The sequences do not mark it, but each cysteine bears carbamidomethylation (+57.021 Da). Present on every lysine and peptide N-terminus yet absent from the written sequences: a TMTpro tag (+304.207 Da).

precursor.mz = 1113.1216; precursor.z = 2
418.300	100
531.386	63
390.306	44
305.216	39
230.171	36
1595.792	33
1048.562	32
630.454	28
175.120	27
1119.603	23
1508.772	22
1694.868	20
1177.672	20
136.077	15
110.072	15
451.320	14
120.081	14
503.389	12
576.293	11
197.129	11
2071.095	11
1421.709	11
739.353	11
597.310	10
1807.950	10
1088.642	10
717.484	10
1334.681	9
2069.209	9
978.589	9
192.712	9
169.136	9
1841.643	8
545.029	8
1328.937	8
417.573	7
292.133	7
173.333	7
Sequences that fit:
1. LIVSSSSQAPVIYQWSR: 0.99
Calculated monoisotopic mass: 2224.2177 Da | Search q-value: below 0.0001 | From protein: Leucine-rich repeat LGI family member 3 (Lgi3, Q8K406) | Position in protein: 390-406 | Species: Mus musculus | Neutral mass: 2224.229 Da
Peak labels: 136.077 immonium Y; 169.136 int(PV-CO); 175.120 y1; 197.129 int(PV); 292.133 int(YQ); 305.216 tag ion; 390.306 a1; 418.300 b1; 503.389 a2; 531.386 b2; 576.293 y4; 630.454 b3; 717.484 b4; 739.353 y5; 978.589 b7; 1048.562 y8; 1088.642 b8-H2O; 1119.603 y9; 1177.672 b9; 1334.681 y11; 1421.709 y12; 1508.772 y13; 1595.792 y14; 1694.868 y15; 1807.950 y16

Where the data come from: Organism: Mus musculus. Conditions of this sample: material: medial prefrontal cortex. Peptides were generated by digestion with trypsin. Recorded on Orbitrap Fusion Lumos.